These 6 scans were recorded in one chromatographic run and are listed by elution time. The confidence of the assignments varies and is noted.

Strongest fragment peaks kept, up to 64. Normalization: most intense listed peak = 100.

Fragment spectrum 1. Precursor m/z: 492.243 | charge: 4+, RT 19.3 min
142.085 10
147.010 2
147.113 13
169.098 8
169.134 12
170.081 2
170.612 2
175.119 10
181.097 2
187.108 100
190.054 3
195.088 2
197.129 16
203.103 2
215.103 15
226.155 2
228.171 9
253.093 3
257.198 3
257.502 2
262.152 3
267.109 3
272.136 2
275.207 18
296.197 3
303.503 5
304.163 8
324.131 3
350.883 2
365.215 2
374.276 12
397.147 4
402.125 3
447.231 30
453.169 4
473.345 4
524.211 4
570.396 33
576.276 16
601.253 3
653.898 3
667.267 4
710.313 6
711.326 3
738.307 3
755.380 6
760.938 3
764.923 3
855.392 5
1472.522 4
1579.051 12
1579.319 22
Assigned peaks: y(1) at 147.113; y(2) at 275.207; y(3) at 374.276; y(4) at 473.345; y(5) at 570.396; b(2) at 215.103; b(6) at 667.267; b(7) at 738.307; y(2)-H2O at 257.198; a(2) at 187.108; a(7) at 710.313; internal PV-CO at 169.134; internal PV at 197.129; internal VK at 228.171; internal DH at 253.093; internal HE at 267.109; internal PVV at 296.197; internal ADH at 324.131; internal N[Deamidated]GND at 402.125; internal ADHE at 453.169
Putative peptide: DVADHEAKN[Deamidated]GNDEPVVKK - fair; or DVADHEAKNGN[Deamidated]DEPVVKK - speculative

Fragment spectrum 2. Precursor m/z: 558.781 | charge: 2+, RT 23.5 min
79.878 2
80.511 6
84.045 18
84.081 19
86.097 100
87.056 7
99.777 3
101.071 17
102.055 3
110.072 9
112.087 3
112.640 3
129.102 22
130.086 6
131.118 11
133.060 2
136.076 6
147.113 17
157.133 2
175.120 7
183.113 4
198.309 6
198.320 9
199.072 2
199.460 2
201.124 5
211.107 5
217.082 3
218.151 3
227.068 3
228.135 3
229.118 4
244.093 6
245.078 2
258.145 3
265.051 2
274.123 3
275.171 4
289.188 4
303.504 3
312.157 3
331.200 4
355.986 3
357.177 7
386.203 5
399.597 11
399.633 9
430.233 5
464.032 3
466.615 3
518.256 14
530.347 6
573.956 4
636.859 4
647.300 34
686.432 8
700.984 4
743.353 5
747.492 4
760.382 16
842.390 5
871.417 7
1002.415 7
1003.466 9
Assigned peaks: y(1) at 147.113; y(2) at 275.171; y(4) at 518.256; y(5) at 647.300; y(6) at 760.382; y(8) at 1003.466; b(2) at 229.118; b(3) at 357.177; b(7) at 842.390; y(1)-H2O at 129.102; y(1)-NH3 at 130.086; y(2)-NH3 at 258.145; y(3)-NH3 at 386.203; y(6)-NH3 at 743.353; y(7)-NH3 at 871.417; b(2)-H2O at 211.107; a(2) at 201.124; internal ED-CO at 217.082; internal ED-H2O at 227.068; internal N[Deamidated]Q at 244.093; internal ED at 245.078; immonium E-H2O at 84.045; immonium K-NH3 at 84.081; immonium L/I at 86.097; immonium Q at 101.071; immonium E at 102.055
Putative peptide: LN[Deamidated]QLEDQQK - good; or LNQ[Deamidated]LEDQQK - speculative
Elemental formula: C46H77N13O19 | Cleavages seen: 7 of 8

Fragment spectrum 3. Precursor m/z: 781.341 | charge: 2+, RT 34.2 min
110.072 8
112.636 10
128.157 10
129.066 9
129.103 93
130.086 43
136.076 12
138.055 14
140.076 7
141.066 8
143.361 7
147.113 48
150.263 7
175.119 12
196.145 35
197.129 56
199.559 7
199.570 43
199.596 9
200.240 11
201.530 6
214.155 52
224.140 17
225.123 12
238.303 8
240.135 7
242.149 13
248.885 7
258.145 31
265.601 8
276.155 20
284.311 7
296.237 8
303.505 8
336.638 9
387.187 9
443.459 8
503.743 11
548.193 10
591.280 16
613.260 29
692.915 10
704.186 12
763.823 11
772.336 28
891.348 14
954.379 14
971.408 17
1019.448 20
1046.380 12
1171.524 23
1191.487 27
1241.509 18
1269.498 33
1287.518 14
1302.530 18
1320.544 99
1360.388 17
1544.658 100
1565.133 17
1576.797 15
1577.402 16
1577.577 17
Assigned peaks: y(1) at 147.113; y(2) at 276.155; y(4) at 591.280; y(6) at 891.348; y(7) at 1019.448; y(9) at 1191.487; y(10) at 1320.544; b(2) at 242.149; b(8) at 971.408; y(1)-H2O at 129.103; y(1)-NH3 at 130.086; y(2)-H2O at 258.145; y(3)-H2O at 387.187; y(10)-H2O at 1302.530; b(2)-H2O at 224.140; b(2)-NH3 at 225.123; b(8)-NH3 at 954.379; b(10)-NH3 at 1269.498; a(2) at 214.155; parent-H2O++ at 772.336; immonium Y at 136.076
Putative peptide: QLEGDKYDWEEK with a sodium ion in place of a proton (+21.982 Da); the site is not settled - good

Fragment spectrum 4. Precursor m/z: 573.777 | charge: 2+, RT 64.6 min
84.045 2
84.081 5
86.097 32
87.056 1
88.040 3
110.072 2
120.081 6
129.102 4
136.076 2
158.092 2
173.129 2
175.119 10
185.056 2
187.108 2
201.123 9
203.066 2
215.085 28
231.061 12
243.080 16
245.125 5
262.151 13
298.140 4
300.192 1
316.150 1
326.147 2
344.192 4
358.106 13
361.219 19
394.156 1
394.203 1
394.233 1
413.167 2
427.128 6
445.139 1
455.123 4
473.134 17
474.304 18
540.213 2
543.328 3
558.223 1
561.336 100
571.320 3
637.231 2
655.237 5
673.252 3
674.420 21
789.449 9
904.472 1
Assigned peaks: y(1) at 175.119; y(2) at 262.151; y(3) at 361.219; y(4) at 474.304; y(5) at 561.336; y(6) at 674.420; y(7) at 789.449; y(8) at 904.472; b(2) at 243.080; b(3) at 358.106; b(4) at 473.134; b(6) at 673.252; y(1)-NH3 at 158.092; y(2)-NH3 at 245.125; y(3)-NH3 at 344.192; y(5)-H2O at 543.328; b(4)-H2O at 455.123; b(6)-H2O at 655.237; a(2) at 215.085; a(4) at 445.139; internal IS-CO at 173.129; internal VS at 187.108; internal IS at 201.123; internal DD-CO at 203.066; internal DD at 231.061; internal DIS-H2O at 298.140; internal SIV at 300.192; internal DIS at 316.150; immonium L/I at 86.097; immonium D at 88.040
Putative peptide: C[Pyro-carbamidomethyl]VDDISIVSR - fair

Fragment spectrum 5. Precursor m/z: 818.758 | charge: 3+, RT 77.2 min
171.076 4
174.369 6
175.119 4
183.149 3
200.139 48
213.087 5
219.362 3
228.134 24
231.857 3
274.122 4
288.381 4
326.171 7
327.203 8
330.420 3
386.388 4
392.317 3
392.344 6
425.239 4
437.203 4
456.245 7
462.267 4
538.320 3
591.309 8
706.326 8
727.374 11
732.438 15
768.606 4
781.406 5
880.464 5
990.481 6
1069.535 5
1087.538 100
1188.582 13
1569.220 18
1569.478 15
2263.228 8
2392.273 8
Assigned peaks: y(1) at 175.119; y(4) at 462.267; y(5) at 591.309; y(6) at 706.326; y(9) at 990.481; y(10) at 1087.538; y(11) at 1188.582; b(2) at 228.134; b(3) at 327.203; b(4) at 456.245; b(7) at 781.406; y(10)-H2O at 1069.535; a(2) at 200.139; internal PD at 213.087; internal IC[Carbamidomethyl] at 274.122; internal VEP at 326.171; internal PDLV at 425.239; internal PDLVI at 538.320
Putative peptide: [Carbamidomethyl]-GLVEPDLVIC[Carbamidomethyl]LTPGNLDELSSR - fair

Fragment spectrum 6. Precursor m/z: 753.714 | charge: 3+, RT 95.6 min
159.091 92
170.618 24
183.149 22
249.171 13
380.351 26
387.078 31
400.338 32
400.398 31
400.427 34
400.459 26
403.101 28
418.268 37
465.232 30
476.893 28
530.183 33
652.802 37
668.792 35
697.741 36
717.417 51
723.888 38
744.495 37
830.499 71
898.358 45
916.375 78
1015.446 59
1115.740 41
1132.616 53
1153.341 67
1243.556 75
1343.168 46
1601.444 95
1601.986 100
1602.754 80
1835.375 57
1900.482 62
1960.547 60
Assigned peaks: no ion series assigned
Putative peptide: no reliable match

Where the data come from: The sample was prepared from Schistosoma mansoni. enzyme=trypsin.